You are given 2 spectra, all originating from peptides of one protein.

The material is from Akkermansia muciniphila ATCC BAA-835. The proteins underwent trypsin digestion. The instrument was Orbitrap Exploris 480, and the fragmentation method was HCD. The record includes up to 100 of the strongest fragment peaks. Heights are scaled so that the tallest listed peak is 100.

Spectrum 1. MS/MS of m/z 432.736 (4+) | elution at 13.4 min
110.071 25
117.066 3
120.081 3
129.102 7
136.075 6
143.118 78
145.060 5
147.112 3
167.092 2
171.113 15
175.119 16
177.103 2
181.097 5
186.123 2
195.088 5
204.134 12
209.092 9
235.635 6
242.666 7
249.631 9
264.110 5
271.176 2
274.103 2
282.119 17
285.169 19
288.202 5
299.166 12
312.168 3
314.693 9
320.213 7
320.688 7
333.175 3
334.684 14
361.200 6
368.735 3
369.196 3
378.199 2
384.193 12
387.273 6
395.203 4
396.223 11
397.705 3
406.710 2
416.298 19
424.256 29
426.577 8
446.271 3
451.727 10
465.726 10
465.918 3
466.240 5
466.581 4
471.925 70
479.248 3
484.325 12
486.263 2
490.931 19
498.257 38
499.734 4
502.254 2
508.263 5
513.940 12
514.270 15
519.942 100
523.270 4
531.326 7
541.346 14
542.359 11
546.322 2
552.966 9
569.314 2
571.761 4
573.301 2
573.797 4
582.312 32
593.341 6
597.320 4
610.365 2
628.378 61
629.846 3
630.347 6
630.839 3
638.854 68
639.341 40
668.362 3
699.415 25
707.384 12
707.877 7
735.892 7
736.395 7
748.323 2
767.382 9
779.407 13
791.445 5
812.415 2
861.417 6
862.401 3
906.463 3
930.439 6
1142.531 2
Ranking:
1. AVSGHLTRDYPDKLR: firm
Peak labels: Imm-H = 110.071, internal SG-CO = 117.066, Imm-Y = 136.075, a2 = 143.118, internal SG = 145.060, internal GH-CO = 167.092, b2 = 171.113, y1 = 175.119, internal GH = 195.088, internal SGH-H2O = 264.110, y2-NH3 = 271.176, internal SGH = 282.119, y2 = 288.202, y5^2 = 314.693, internal SGHL = 395.203, y6^2 = 396.223, y3 = 416.298, y11^3 = 471.925, internal LTRD = 486.263, y12^3 = 490.931, y13^3 = 519.942, y8-NH3^2 = 523.270, y4 = 531.326, y14^3 = 552.966, y9-H2O^2 = 573.301, y9-NH3^2 = 573.797, y9^2 = 582.312, y5-H2O = 610.365, y5 = 628.378, y10-H2O^2 = 629.846, y10-NH3^2 = 630.347, y10^2 = 638.854, y11^2 = 707.384, y12^2 = 735.892, y12^2 iso1 = 736.395, y13^2 = 779.407, y6 = 791.445, y7 = 906.463
Probably co-isolated: GFRHVASGPLVR (3+), giving b3 = 361.200, y3 = 387.273, y4 = 484.325, b4 = 498.257, y5 = 541.346, b6 = 668.362, y7 = 699.415, b8 = 812.415

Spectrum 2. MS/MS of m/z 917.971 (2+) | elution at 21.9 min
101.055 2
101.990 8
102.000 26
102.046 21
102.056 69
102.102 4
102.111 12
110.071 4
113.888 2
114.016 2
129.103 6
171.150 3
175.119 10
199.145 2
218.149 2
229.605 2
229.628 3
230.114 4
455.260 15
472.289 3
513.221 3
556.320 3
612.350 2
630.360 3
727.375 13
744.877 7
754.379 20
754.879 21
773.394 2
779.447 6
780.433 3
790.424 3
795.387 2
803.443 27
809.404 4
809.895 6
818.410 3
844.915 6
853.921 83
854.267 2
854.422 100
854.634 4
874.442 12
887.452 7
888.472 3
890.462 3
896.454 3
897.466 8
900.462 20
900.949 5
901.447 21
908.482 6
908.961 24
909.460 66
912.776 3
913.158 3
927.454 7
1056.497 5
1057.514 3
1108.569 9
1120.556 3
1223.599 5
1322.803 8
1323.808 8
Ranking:
1. VVEAGRDAEELYREAK: firm
Peak labels: Imm-E = 102.056, y1-H2O = 129.103, a2 = 171.150, b2 = 199.145, y2 = 218.149, b6 = 612.350, b7 = 727.375, b13^2 = 744.877, y13^2 = 754.379, y13^2 iso1 = 754.879, y6 = 779.447, b14^2 = 809.404, y14-H2O^2 = 809.895, b15^2 = 844.915, y7-H2O = 890.462, y7 = 908.482, precursor-H2O^2 = 908.961, precursor-NH3^2 = 909.460, b9 = 927.454, b10 = 1056.497, y9 = 1108.569, y10 = 1223.599

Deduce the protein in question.
Transcription antitermination protein NusB (nusB, B2UNF0).

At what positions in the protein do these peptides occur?
AVSGHLTRDYPDKLR (48-62), VVEAGRDAEELYREAK (190-205).

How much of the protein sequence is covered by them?
Together they cover 31 out of 294 residues (11%).